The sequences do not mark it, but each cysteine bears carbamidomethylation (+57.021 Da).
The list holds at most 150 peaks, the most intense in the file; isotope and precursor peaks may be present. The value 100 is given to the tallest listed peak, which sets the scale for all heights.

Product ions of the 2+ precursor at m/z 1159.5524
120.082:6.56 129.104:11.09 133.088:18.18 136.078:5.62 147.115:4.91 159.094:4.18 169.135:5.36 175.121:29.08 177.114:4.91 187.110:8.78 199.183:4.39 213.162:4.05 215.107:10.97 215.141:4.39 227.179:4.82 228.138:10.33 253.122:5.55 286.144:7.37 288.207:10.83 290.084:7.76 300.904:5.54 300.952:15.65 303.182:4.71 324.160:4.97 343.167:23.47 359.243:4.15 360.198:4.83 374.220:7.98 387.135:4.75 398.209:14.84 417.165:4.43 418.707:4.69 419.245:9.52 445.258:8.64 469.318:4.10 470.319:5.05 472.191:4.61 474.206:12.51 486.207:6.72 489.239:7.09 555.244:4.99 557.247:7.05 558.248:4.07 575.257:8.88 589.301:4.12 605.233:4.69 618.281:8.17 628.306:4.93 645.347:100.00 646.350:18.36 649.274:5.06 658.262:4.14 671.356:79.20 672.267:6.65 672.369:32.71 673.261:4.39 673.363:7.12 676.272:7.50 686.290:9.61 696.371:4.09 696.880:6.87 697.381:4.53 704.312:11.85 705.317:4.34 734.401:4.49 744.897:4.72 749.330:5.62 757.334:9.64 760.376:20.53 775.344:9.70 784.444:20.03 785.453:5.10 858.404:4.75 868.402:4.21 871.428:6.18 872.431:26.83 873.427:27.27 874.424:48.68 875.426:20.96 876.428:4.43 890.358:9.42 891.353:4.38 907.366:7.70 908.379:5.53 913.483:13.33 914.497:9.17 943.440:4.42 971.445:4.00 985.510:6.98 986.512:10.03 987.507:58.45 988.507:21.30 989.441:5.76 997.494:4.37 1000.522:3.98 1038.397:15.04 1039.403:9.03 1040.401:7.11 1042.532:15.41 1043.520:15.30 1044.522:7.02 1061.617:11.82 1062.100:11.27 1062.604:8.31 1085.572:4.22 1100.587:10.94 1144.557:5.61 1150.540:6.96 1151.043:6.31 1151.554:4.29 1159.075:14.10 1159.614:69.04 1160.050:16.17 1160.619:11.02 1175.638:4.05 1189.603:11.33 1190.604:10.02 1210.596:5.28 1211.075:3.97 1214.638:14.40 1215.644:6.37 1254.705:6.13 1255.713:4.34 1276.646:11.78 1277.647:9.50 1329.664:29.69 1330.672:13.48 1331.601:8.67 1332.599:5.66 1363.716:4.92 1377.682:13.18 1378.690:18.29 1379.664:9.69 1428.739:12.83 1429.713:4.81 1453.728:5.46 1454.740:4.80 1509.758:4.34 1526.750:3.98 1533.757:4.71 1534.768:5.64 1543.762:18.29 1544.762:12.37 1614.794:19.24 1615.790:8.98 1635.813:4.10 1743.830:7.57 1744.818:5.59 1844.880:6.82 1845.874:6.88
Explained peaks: 175.121 is y1 | 288.207 is y2 | 419.245 is y3 | 645.347 is y5 | 760.376 is y6 | 874.424 is y7 | 987.507 is y8 | 1100.587 is y9 | 1214.638 is y10 | 1329.664 is y11 | 1428.739 is y12 | 1543.762 is y13 | 1614.794 is y14 | 1743.830 is y15 | 872.431 is y15(2+) | 1844.880 is y16 | 215.107 is b2 | 286.144 is b3 | 343.167 is b4 | 474.206 is b5 | 575.257 is b6 | 704.312 is b7 | 775.344 is b8 | 890.358 is b9 | 989.441 is b10 | 1331.601 is b13 | 1526.750 is y13-NH3 | 557.247 is b6-H2O | 686.290 is b7-H2O | 757.334 is b8-H2O | 971.445 is b10-H2O | 187.110 is a2 | 1150.540 is parent-H2O(2+) | 199.183 is internal-IL-CO | 227.179 is internal-IL | 228.138 is internal-NI | 417.165 is internal-TEAD | 558.248 is b6-H2O iso1 | 646.350 is y5 iso1 | 705.317 is b7 iso1 | 875.426 is y7 iso1 | 876.428 is y7 iso2 | 988.507 is y8 iso1 | 1151.043 is parent-H2O(2+) iso1 | 1151.554 is parent-H2O(2+) iso2 | 1215.644 is y10 iso1 | 1330.672 is y11 iso1 | 1332.599 is b13 iso1 | 1544.762 is y13 iso1 | 1615.790 is y14 iso1 | 1744.818 is y15 iso1 | 1845.874 is y16 iso1
Hits:
1. DVAGMTEADVDNILNDPEMIR (0.99)
PTMs: none; Formula: C95H156N26O37S2; Theoretical neutral mass: 2317.0566 Da; Precursor mass error: +14.5 ppm; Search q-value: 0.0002; Protein: DNA-3-methyladenine glycosylase (BTBSAS_110034, A0A1D2JX38); Location: 60-80; Neutral mass: 2317.090 Da; Residues whose order the peaks leave open: D1-V2, P17-E18

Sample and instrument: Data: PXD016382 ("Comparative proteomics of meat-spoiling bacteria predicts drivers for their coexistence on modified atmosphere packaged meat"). Sample details: material: bacterial cells; medium: meat simulation medium; time: exponential growth phase. The sample was digested using trypsin. MS instrument: Q Exactive HF-X | fragmentation: HCD.